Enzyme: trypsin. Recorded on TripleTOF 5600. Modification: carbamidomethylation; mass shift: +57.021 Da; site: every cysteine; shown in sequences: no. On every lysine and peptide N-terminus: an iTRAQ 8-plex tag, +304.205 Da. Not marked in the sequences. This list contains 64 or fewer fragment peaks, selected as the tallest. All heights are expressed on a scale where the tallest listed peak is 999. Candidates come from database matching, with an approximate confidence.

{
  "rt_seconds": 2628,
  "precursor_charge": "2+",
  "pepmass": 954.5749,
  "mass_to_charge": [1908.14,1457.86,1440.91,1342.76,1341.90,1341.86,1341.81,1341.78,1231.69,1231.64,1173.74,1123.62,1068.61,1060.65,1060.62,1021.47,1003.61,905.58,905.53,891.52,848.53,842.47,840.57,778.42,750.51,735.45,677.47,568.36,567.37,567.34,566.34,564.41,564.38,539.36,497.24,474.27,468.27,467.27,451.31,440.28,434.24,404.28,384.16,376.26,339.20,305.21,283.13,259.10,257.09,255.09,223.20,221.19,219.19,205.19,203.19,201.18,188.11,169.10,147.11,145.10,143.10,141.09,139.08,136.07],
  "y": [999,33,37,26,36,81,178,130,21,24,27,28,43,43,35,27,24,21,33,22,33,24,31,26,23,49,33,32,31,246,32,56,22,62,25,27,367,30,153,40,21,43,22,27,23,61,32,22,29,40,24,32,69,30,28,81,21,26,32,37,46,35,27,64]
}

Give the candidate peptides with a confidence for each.
YVPAIGYYILK
Posterior probability: 99%
Not ruled out: none in contention

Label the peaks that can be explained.
immonium Y (136.07) | whole tag (305.21) | int GYY (384.16) | a1 (440.28) | y1 (451.31) | b1 (468.27) | int IGYY (497.24) | a2 (539.36) | y2 (564.41) | b2 (567.34) | y4 (840.57) | b5 (848.53) | b6 (905.53) | y5 (1003.61) | y6 (1060.62) | b7 (1068.61) | y7 (1173.74) | b8 (1231.69) | y9 (1341.81) | y10 (1440.91) | b10 (1457.86)

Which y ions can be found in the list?
y1, y2, y4, y5, y6, y7, y9 and y10.

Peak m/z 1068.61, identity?
Ion b7 is the peak at m/z 1068.61: the first 7 residues (YVPAIGY), charge 1+.